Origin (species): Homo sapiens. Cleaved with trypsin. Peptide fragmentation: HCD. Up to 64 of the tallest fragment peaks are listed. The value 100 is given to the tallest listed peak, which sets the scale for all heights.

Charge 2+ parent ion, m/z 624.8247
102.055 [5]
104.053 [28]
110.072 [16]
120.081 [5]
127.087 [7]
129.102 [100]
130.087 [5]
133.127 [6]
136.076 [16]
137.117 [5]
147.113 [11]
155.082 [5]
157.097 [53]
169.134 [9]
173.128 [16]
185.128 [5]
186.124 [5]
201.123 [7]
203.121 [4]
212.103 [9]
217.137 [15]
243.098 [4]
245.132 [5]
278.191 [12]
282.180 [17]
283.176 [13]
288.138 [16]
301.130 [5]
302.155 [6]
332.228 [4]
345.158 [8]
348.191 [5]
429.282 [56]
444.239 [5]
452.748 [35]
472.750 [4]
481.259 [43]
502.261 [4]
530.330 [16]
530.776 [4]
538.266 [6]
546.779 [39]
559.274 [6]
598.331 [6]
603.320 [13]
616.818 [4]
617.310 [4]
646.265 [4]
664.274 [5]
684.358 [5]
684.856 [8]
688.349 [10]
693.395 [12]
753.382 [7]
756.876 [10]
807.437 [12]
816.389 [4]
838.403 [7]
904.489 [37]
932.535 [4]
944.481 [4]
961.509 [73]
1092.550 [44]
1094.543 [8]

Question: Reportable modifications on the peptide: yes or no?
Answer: Yes, the following: carbamylation on the N-terminus.

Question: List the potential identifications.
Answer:
1. [+43.0058]-IMGPNYTPGKK - firm

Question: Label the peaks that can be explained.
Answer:
- M immonium, 104.05
- int GP-CO, 127.09
- a1+, 129.10
- y1-NH3+, 130.09
- Y immonium, 136.08
- y1+, 147.11
- int GP, 155.08
- b1+, 157.10
- int GK, 186.12
- int PN, 212.10
- int PGK, 283.18
- b2+, 288.14
- y3+, 332.23
- b3+, 345.16
- y4+, 429.28
- y8-NH3++, 444.24
- y8++, 452.75
- y9-NH3++, 472.75
- y9++, 481.26
- y5+, 530.33
- y10-NH3++, 538.27
- y10++, 546.78
- y6+, 693.40
- y7+, 807.44
- y8+, 904.49
- y9-NH3+, 944.48
- y9+, 961.51
- y10+, 1092.55

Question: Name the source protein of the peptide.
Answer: Elongation factor 2 (EEF2, P13639), residues 429 to 439.

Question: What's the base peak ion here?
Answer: The ion a1+ accounts for m/z 129.102: the first residue (I), charge 1+, minus CO.